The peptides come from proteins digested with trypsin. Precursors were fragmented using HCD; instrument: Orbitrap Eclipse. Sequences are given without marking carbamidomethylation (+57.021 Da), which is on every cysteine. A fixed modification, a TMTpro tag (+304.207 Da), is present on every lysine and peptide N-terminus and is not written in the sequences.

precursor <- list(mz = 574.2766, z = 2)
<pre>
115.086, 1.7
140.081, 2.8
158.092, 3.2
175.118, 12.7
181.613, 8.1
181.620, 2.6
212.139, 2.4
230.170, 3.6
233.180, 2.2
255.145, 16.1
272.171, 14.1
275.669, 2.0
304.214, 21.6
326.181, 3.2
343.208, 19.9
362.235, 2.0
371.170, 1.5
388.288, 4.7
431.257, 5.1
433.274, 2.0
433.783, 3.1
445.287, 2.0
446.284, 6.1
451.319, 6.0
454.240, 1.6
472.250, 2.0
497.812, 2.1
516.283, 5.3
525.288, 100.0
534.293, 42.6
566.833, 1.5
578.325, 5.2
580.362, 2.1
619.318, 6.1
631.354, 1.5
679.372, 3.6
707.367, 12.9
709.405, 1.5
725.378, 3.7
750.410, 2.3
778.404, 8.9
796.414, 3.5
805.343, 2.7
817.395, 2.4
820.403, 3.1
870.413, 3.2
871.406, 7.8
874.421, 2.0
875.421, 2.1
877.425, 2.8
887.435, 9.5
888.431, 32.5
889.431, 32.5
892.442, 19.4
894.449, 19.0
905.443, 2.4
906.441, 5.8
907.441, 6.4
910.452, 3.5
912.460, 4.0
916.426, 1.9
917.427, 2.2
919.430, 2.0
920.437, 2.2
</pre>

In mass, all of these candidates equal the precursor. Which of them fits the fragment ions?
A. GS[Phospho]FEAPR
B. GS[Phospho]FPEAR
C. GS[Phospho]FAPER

GS[Phospho]FEAPR, candidate A.

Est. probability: 99%
Identified fragments:
| m/z | ion |
|---|---|
| 158.092 | y_1-NH3+ |
| 175.118 | y_1+ |
| 255.145 | y_2-NH3+ |
| 272.171 | y_2+ |
| 326.181 | y_3-NH3+ |
| 343.208 | y_3+ |
| 362.235 | b_1+ |
| 431.257 | b_2-H3PO4+ |
| 454.240 | y_4-H2O+ |
| 472.250 | y_4+ |
| 525.288 | prec-H3PO4++ |
| 578.325 | b_3-H3PO4+ |
| 619.318 | y_5+ |
| 707.367 | b_4-H3PO4+ |
| 778.404 | b_5-H3PO4+ |
| 805.343 | b_4+ |